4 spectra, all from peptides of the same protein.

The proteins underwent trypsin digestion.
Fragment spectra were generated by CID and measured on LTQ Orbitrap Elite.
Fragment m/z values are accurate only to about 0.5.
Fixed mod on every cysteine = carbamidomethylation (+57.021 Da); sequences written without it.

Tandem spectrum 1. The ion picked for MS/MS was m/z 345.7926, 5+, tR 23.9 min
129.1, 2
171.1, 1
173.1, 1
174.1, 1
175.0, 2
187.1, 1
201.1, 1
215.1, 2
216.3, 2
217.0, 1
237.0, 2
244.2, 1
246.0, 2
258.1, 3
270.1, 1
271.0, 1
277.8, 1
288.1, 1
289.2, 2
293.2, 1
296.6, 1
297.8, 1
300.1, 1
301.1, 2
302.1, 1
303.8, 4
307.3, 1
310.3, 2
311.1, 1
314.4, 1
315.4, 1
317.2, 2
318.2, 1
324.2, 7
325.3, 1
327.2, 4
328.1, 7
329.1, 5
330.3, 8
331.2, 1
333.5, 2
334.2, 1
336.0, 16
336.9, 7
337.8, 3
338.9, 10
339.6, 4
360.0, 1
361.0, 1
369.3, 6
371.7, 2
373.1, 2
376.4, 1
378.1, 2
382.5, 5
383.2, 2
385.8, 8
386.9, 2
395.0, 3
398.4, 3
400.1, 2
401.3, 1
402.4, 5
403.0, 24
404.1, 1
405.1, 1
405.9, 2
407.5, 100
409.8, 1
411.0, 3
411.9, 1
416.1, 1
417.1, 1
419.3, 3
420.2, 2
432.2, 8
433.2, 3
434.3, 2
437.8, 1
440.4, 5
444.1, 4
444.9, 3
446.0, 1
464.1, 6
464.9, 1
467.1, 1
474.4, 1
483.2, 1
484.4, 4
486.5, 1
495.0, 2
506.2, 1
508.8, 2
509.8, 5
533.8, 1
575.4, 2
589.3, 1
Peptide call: VVHASDKTVEVKPGMK
P(correct): 99%
Identified fragments: y6++ or y9+++ 330.3, b3+ 336.0, b4+ 407.5, y4+ 432.2, y4+ iso1 433.2

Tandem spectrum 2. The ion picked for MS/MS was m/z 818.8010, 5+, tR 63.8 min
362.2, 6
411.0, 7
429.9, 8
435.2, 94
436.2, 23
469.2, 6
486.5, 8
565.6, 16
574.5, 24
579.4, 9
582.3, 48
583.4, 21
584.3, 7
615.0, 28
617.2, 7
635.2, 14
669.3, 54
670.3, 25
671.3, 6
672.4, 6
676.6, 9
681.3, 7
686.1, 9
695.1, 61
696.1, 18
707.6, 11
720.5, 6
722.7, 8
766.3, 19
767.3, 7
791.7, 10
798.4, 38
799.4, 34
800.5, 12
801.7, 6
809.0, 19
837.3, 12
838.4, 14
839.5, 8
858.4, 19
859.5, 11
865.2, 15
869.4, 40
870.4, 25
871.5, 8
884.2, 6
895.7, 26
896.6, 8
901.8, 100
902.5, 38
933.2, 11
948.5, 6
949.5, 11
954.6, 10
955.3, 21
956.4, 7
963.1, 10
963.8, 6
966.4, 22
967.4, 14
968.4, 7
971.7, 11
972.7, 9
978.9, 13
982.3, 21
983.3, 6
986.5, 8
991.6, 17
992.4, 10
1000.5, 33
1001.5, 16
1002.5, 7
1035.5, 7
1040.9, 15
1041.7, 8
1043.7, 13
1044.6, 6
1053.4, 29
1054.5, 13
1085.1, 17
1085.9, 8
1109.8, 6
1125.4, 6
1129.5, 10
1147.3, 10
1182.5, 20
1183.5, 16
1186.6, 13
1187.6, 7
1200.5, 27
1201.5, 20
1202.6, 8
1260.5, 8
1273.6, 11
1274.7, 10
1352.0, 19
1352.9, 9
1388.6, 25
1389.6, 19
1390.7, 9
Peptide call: KLGYTTGHIWACPPSEGDDYIFHCHPPDQKIPKPK
P(correct): 99%
Identified fragments: b8++ 429.9, y4+ 469.2, b9++ 486.5, y10++ 574.5, b10++ 579.4, y5+ 582.3, y5+ iso1 583.4, b11++ 615.0, b12++ 695.1, y17+++ 707.6, y7+ 838.4, y7+ iso1 839.5, b8+ 858.4, b8+ iso1 859.5, y14++ 865.2, y22+++ 869.4, y23+++ 901.8, b9+ 971.7, b19++ 1043.7, y23++ 1352.0, b12+ 1388.6, b12+ iso1 1389.6

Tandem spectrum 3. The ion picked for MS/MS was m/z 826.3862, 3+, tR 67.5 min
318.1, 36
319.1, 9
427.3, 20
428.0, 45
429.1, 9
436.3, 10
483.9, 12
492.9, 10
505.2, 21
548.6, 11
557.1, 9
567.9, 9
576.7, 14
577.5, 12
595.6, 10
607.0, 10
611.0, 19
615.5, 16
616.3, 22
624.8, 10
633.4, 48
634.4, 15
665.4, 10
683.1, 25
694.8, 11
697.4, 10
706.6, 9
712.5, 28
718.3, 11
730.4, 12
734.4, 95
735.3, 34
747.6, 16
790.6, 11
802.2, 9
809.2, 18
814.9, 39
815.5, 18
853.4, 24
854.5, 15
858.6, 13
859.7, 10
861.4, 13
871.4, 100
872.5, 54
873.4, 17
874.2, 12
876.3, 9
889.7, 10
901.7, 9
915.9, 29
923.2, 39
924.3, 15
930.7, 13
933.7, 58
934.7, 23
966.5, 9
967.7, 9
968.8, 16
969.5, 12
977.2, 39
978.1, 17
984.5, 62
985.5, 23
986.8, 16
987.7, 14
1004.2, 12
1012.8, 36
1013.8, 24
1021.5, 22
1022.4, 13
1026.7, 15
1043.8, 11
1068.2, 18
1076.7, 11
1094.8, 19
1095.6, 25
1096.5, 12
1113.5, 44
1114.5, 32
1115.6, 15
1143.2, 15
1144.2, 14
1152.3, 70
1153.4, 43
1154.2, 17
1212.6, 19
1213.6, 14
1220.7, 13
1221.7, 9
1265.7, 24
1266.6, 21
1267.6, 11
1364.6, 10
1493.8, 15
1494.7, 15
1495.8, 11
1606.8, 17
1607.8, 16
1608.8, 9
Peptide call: RAQWSTMCMLVELHTQSQDR
P(correct): 99%
Identified fragments: y7++ 436.3, y8++ 492.9, y4+ 505.2, y10++ 607.0, y5+ or b10++ 633.4, b11++ 683.1, b6+ 730.4, y6+ 734.4, y6+ iso1 735.3, b12++ 747.6, y13++ 809.2, y7-H2O+ 853.4, y7-H2O+ iso1 854.5, b7+ 861.4, y7+ 871.4, b15++ 923.2, y8-H2O+ 966.5, y16++ 968.8, y8+ 984.5, y8+ iso1 985.5, b8+ 1021.5, b8+ iso1 1022.4, b18++ 1094.8, y9+ 1113.5, y9+ iso1 1114.5, b19-H2O++ 1143.2, b19++ 1152.3, y10+ 1212.6, y10+ iso1 1213.6, b10+ 1265.7, b10+ iso1 1266.6, b11+ 1364.6, b12+ 1493.8, b12+ iso1 1494.7, b13+ 1606.8, b13+ iso1 1607.8

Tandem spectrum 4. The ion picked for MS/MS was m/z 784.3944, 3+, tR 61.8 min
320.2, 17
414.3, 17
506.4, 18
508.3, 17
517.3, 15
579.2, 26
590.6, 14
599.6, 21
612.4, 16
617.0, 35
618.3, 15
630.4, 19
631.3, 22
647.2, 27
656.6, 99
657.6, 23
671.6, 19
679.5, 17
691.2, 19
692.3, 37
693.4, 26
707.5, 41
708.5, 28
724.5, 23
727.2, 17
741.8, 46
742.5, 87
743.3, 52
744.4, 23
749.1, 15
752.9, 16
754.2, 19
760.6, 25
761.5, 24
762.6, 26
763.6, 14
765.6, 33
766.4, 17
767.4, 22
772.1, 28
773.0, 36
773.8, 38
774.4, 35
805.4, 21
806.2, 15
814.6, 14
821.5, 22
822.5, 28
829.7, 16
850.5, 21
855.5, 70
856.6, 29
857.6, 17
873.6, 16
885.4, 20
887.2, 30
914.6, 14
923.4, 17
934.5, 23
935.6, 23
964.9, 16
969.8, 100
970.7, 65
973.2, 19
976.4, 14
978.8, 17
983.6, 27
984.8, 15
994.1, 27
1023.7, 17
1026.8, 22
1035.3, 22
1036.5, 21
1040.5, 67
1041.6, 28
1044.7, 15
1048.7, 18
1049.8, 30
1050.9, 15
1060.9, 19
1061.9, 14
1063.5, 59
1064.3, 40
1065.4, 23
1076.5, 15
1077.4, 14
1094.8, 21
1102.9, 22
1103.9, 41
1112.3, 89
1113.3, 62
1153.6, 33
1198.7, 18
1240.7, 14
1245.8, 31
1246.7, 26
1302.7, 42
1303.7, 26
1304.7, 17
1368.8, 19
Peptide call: KPGMPNVSNDLSQKLYATMEK
P(correct): 99%
Identified fragments: b4+ 414.3, y4+ 508.3, y5+ 579.2, y11++ 656.6, b7+ 724.5, y20+++ 741.8, y6+ 742.5, y6+ iso1 743.3, b14++ 749.1, b15++ or y14-H2O++ 805.4, y14++ 814.6, y7+ 855.5, y7+ iso1 856.6, b16++ 887.2, y17++ 969.8, b18++ 973.2, y8+ 983.6, y8+ iso1 984.8, y18++ 1035.3, b10+ 1040.5, b10+ iso1 1041.6, y19++ 1063.5, y20++ 1112.3, b11+ 1153.6, y10+ 1198.7, b12+ 1240.7, b13+ 1368.8

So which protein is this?
Histone acetyltransferase p300 (EP300, Q09472).